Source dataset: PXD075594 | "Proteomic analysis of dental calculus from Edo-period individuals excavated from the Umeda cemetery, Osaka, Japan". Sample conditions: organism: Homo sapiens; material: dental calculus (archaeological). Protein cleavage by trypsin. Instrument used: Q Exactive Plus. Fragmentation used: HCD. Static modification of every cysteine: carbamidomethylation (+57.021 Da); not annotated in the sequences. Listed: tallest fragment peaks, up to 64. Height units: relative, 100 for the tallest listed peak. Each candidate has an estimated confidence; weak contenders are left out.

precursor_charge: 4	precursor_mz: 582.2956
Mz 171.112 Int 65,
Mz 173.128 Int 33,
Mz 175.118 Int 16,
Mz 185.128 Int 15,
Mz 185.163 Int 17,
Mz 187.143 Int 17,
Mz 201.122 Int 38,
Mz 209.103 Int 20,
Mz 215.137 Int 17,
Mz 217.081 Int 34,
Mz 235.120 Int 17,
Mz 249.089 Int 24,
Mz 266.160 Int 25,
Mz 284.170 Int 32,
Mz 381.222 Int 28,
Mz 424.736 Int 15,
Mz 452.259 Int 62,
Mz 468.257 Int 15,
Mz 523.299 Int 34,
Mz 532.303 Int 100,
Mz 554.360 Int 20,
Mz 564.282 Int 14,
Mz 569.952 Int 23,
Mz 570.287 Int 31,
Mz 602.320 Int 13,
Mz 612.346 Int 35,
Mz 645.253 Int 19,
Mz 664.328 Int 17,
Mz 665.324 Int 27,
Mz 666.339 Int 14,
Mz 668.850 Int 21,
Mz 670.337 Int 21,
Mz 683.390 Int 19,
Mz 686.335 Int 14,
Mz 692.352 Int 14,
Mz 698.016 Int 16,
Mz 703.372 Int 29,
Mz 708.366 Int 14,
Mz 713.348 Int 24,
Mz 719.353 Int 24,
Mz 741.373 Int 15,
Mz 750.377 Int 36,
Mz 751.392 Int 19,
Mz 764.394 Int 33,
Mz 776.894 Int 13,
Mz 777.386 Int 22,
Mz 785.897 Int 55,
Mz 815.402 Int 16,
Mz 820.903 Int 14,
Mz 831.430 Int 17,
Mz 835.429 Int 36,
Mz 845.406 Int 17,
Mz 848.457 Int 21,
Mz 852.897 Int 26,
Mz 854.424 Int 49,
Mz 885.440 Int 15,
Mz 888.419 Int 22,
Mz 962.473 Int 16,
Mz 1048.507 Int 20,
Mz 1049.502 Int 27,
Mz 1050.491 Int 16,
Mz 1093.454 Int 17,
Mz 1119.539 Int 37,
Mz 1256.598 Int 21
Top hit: GLM[Oxidation]TTVHAYTGDQRLVDAPHK (prob. 99%)
Modified residues: oxidation on M3
Formula: C100H160N30O32S
Precursor error: -0.1 ppm
Marked peaks:
mz,ion
284.170,y2
381.222,y3
452.259,y4
532.303,y9^2+
668.850,y12^2+
750.377,y13^2+
785.897,y14^2+
854.424,y15^2+
569.952,y15^3+
670.337,y18^3+
719.353,y19^3+
171.112,b2
266.160,y2-H2O
523.299,y9-H2O^2+
741.373,y13-H2O^2+
776.894,y14-H2O^2+
777.386,y14-NH3^2+
570.287,y15^3+ M+1